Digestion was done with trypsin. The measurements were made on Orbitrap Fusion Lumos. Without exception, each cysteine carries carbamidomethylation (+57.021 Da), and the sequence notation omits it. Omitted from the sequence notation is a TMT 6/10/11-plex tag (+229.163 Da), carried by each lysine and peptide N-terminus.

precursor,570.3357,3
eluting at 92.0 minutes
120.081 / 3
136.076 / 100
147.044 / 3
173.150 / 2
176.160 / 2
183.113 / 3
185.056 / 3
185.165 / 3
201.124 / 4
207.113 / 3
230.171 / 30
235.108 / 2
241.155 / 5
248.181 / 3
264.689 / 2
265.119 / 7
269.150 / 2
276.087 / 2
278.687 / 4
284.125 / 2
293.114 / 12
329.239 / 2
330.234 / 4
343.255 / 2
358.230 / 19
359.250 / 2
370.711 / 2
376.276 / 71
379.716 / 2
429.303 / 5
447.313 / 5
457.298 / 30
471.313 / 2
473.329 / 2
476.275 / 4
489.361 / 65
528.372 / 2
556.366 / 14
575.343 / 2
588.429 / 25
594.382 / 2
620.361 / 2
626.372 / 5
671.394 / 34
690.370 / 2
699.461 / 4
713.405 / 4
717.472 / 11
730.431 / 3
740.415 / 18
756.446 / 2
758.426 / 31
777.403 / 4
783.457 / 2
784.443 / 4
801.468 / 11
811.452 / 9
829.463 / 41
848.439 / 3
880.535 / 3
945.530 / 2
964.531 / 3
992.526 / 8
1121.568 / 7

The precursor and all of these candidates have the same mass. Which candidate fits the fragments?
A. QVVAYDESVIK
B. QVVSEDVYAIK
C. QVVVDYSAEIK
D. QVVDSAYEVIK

D, namely QVVDSAYEVIK. Matching the b and y ions to the spectrum gives 7 for A, 5 for B, 5 for C and 13 for D.

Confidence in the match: 99%
Annotated peaks: imm Y at 136.076, y1 at 376.276, y2 at 489.361, b6 at 829.463, b4 at 671.394, b5 at 758.426, b2 at 457.298, tag ion at 230.171, y3 at 588.429, b1 at 358.230, b5-H2O at 740.415, b3 at 556.366, int(YE) at 293.114, a6 at 801.468, y4 at 717.472, b6-H2O at 811.452, b7 at 992.526, b8 at 1121.568, int(YE-CO) at 265.119, a2 at 429.303, y4-H2O at 699.461, a1 at 330.234, a5 at 730.431, int(AY-CO) at 207.113, a7 at 964.531, y5 at 880.535, a3 at 528.372, y1-NH3 at 359.250, int(AY) at 235.108